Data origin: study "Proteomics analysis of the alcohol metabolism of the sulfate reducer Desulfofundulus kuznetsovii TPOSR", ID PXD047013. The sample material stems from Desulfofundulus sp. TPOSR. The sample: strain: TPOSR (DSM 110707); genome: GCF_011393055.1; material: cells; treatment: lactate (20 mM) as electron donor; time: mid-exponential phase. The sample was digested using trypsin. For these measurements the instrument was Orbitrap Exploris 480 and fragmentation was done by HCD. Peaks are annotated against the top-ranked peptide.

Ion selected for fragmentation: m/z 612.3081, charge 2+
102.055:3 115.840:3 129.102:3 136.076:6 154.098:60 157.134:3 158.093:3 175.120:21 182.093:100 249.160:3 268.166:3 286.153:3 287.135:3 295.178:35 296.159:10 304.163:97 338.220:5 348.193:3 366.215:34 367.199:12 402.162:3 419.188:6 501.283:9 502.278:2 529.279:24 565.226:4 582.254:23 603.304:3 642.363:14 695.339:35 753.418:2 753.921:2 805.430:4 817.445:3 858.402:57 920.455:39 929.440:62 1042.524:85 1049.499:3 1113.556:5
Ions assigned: no ion series assigned
Proposed peptide: no reliable match
Precursor neutral mass: 1222.602 Da